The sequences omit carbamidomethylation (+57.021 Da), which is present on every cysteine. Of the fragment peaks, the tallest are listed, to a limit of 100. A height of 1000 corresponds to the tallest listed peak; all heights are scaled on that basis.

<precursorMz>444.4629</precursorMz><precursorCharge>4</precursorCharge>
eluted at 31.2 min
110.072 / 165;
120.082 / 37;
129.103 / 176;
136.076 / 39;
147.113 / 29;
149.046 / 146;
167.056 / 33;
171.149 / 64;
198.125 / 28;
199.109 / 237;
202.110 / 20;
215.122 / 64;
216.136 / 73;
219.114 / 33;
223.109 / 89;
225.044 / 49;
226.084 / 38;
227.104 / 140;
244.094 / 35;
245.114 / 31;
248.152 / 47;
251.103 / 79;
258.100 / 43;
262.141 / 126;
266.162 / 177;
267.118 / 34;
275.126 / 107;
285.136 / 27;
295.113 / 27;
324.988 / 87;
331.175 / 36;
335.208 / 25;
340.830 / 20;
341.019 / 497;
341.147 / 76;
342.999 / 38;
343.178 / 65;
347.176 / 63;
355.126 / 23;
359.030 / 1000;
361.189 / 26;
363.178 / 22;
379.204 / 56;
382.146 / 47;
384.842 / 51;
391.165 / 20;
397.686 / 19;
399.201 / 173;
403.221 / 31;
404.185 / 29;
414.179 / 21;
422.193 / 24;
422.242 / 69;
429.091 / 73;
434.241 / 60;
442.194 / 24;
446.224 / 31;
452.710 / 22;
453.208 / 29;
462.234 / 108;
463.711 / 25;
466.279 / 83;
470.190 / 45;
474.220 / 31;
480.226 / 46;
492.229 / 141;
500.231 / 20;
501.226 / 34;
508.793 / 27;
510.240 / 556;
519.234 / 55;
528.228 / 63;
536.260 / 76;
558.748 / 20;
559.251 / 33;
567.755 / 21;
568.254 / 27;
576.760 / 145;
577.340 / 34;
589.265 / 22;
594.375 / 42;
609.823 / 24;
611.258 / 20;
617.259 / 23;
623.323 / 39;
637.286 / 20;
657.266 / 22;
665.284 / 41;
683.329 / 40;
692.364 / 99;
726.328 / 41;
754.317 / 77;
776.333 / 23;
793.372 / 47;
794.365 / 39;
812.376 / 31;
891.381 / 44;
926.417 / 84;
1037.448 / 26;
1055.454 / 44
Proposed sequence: KSYMIPENEFHHKD, 99%
Chemical formula: C79H115N21O24S | Calculated mass: 1773.8145 Da | Mass error: +4.5 ppm | Share of listed intensity explained: 38% | Protein match: THO complex subunit 2 (THOC2, Q8NI27) | Protein positions: 1177-1190 | Taxon: Homo sapiens | Order taken from the database: K1-S2, K13-D14
Labelled peaks: 262.141 y2 +KD | 399.201 y3 +H | 536.260 y4 +H | 683.329 y5 +F | 812.376 y6 +E | 926.417 y7 +N | 463.711 y7²⁺ | 1055.454 y8 +E | 528.228 y8²⁺ | 576.760 y9²⁺ +P | 384.842 y9³⁺ | 216.136 b2 +KS | 379.204 b3 +Y | 510.240 b4 +M | 623.323 b5 +I | 245.114 y2-NH3 | 519.234 y4-NH3 | 794.365 y6-H2O | 397.686 y6-H2O²⁺ | 1037.448 y8-H2O | 567.755 y9-H2O²⁺ | 198.125 b2-H2O | 199.109 b2-NH3 | 361.189 b3-H2O | 492.229 b4-H2O | 341.147 int(PEN) | 382.146 int(SYM) | 391.165 int(NEF) | 403.221 int(HHK) | 414.179 int(EFH) | 422.193 int(FHH) | 470.190 int(PENE) | 617.259 int(PENEF) | 754.317 int(PENEFH) | 110.072 immonium H | 120.082 immonium F | 136.076 immonium Y | 568.254 y9-H2O²⁺ 13C

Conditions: Organism of origin: Homo sapiens. The data were collected using HCD fragmentation.